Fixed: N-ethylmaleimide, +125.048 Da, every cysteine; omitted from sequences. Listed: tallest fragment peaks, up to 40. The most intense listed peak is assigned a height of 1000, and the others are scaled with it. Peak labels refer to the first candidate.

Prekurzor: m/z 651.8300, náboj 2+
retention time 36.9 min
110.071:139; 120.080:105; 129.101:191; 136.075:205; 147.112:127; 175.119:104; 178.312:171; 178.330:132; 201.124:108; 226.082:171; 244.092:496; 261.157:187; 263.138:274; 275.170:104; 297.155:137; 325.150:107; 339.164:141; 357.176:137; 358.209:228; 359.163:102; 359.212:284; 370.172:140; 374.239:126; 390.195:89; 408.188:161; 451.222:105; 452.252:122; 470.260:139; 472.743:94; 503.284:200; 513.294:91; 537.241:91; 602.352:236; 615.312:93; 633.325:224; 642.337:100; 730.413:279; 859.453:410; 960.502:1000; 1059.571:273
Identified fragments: 147.112 y1, 261.157 y2, 374.239 y3, 503.284 y4, 602.352 y5, 730.413 y6, 859.453 y7, 960.502 y8, 1059.571 y9, 244.092 b2, 129.101 y1-H2O, 226.082 b2-H2O, 325.150 b3-H2O, 201.124 internal VT, 339.164 internal EQV-H2O, 357.176 internal EQV, 470.260 internal QVEL
Matches:
- ENVTEQVELNK: confident
Theoretical neutral mass: 1301.6463 Da
Residues whose order the peaks leave open: E1-N2

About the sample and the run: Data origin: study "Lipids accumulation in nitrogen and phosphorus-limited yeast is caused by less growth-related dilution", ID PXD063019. Species in the dataset: Yarrowia lipolytica and Rhodotorula toruloides. Sample conditions: strain: IFO0880; material: cells; method: label-free data-dependent acquisition, Orbitrap Fusion Lumos. Protease: trypsin. The technique used to fragment the peptides was HCD.